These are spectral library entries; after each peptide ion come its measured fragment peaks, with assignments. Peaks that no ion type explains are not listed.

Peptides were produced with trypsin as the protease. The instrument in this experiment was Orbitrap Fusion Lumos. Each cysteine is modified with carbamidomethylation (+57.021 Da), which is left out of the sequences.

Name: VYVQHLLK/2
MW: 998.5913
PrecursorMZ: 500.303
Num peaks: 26
101.070 23 imm(Q)
110.071 163 imm(H)
129.102 125 y_1-H2O
130.086 107 y_1-NH3
136.075 826 imm(Y)
147.112 198 y_1
223.154 47 internal HL-CO
228.133 40 internal VQ
235.143 999 a_2
251.149 140 internal HL
260.197 101 y_2
263.138 362 b_2
266.125 54 internal QH
365.192 205 internal VQH
369.235 55 y_6 2+
373.281 108 y_3
379.209 105 internal QHL
478.276 299 internal VQHL
510.340 213 y_4
528.254 44 internal YVQH
621.365 149 y_5-NH3
627.321 46 b_5
638.394 281 y_5
737.466 881 y_6
740.414 45 b_6
900.530 792 y_7
Probability correct: 99%

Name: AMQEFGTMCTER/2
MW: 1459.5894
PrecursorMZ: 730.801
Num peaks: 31
101.071 244 imm(Q)
104.053 58 imm(M)
112.086 12 imm(R-NH3)
120.081 79 imm(F)
158.092 13 y_1-NH3
175.090 283 a_2
175.118 145 y_1
203.085 141 b_2
205.096 13 internal FG
230.113 583 internal QE-CO
240.098 83 internal QE-H2O
258.108 224 internal QE
260.106 81 internal MQ
304.161 23 y_2
331.142 157 b_3
418.673 23 y_7-H2O 2+
432.189 40 a_4
460.185 67 b_4
492.205 26 y_8-H2O 2+
548.212 41 y_4-NH3
565.239 213 y_4
696.278 231 y_5
797.324 217 y_6
836.333 102 y_7-H2O
854.347 998 y_7
983.399 80 y_8-H2O
1001.415 999 y_8
1112.444 102 y_9-H2O
1130.457 592 y_9
1240.505 312 y_10-H2O
1258.514 223 y_10
Probability correct: 99%

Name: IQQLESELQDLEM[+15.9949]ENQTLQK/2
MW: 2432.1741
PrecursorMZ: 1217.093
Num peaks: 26
101.070 210 imm(Q)
147.111 94 y_1
214.155 162 a_2
225.123 260 b_2-NH3
242.149 999 b_2
243.132 127 internal LE
257.123 260 internal QQ
257.160 110 y_2-H2O
258.143 134 y_2-NH3
275.172 151 y_2
352.200 119 b_3-H2O
353.181 422 b_3-NH3
370.207 740 b_3
388.256 135 y_3
483.291 179 b_4
489.300 249 y_4
499.247 143 internal QQLE
600.342 103 y_5-NH3
617.364 172 y_5
682.337 99 b_6-NH3
731.404 258 y_6
828.397 87 b_7
860.445 117 y_7
943.487 139 y_8-CH4SO
1136.526 256 y_9
1185.609 115 y_10-CH4SO
Probability correct: 99%

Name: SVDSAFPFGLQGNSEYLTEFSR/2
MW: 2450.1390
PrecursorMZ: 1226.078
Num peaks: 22
120.080 583 imm(F)
159.112 371 a_2
175.119 368 y_1
187.106 291 b_2
203.066 273 internal DS
245.128 450 y_2-NH3
256.092 526 internal DSA-H2O
262.149 316 y_2
274.104 359 internal DSA
409.219 338 y_3
442.195 641 b_5-H2O
538.257 281 y_4
543.288 421 internal PFGLQ
639.307 497 y_5
752.393 470 y_6
915.456 641 y_7
1245.566 364 y_10
1302.595 999 y_11
1413.623 458 y_12-NH3
1430.667 423 y_12
1600.751 343 y_14
1844.856 758 y_16
Probability correct: 99%